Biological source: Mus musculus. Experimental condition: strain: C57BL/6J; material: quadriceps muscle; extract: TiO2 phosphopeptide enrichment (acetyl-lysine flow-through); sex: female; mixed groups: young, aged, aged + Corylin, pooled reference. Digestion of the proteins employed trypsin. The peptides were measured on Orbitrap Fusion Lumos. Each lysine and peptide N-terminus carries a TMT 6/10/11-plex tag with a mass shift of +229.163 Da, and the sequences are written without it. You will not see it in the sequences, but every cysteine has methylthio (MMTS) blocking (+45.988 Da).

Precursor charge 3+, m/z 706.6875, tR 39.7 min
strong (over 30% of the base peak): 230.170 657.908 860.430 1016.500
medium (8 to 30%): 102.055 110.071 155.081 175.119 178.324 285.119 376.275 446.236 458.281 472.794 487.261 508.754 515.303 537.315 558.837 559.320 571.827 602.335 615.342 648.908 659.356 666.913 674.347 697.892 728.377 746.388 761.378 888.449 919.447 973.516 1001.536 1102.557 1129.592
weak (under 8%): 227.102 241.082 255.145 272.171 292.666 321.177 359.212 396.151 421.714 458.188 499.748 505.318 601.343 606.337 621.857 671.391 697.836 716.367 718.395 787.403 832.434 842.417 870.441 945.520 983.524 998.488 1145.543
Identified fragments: y1 +R (175.119) | y2 +P (272.171) | y4 +SS (446.236) | y5 +L (559.320) | y6 +D (674.347) | y7 +S (761.378) | y9 +GT (919.447) | y10 +P (1016.500) | y10^2 (508.754) | y11 +E (1145.543) | b1 +E (359.212) | b2 +V (458.281) | b3 +G (515.303) | b4 +S (602.335) | b5 +G (659.356) | b6 +S (746.388) | b7 +N (860.430) | b8 +L (973.516) | b9 +E (1102.557) | y2-17 (255.145) | y10-18 (998.488) | y10-18^2 (499.748) | b6-18 (728.377) | b7-18 (842.417) | a6 (718.395) | a7 (832.434) | a8 (945.520) | internal PG (155.081) | internal EP (227.102) | internal PGTSD (458.188) | immonium E (102.055) | cleaved tag (230.170)
Interpretation: EVGSGSNLEPGTSDLSSPR (prob. 99%)
Theoretical neutral mass: 2117.0439 Da; Matched intensity: 57%; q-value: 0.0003; From protein: Protein phosphatase 1 regulatory subunit 3A (Ppp1r3a, Q99MR9); Order not fixed by the main ion series: G11-T12